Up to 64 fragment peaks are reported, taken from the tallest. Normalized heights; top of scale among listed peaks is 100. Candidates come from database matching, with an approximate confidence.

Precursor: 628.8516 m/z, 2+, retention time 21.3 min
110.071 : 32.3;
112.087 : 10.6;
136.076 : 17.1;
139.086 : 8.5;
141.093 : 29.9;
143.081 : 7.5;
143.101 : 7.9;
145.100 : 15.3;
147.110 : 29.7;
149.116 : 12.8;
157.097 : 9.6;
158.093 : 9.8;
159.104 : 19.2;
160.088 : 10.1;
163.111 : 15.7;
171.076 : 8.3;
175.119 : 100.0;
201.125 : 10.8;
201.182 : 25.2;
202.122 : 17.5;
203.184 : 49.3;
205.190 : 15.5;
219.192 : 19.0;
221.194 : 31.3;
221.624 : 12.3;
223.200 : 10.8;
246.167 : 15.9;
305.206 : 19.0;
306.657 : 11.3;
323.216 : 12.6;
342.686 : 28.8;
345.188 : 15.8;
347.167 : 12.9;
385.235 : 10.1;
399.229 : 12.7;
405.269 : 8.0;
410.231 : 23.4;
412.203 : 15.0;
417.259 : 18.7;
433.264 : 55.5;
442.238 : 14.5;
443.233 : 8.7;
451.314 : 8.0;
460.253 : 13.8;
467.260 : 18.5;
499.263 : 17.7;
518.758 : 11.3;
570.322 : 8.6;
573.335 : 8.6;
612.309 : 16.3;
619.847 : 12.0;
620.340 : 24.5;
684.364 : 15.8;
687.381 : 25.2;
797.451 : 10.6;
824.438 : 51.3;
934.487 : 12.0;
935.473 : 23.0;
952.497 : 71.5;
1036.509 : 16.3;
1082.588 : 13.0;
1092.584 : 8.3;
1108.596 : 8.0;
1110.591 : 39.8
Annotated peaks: 110.071 immonium H, 112.087 immonium R-NH3, 158.093 y1-NH3, 175.119 y1, 221.624 y4-H2O++, 347.167 y3, 399.229 b4++, 405.269 a1, 433.264 b1, 442.238 y4-H2O, 443.233 y4-NH3, 460.253 y4, 570.322 b2, 573.335 y5, 619.847 precursor-H2O++, 620.340 precursor-NH3++, 684.364 b3, 687.381 y6, 797.451 b4, 824.438 y7, 1082.588 b7
Match: (itraq8)-QHNILGDR - almost certain
Modifications: an iTRAQ 8-plex tag on the N-terminus
Theoretical neutral mass: 1255.6940 Da
Precursor error: -4.2 ppm
Intensity explained: 37%
Bond coverage: 6 of 7
Residues whose order the peaks leave open: G6-D7

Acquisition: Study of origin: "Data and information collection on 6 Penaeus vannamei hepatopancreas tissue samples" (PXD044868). Sample organism: Penaeus vannamei. Experimental condition: material: hepatopancreas; treatment: white spot syndrome virus infection; time: 12 h post infection. Protein digestion was performed with trypsin. Note that the instrument was Q Exactive HF.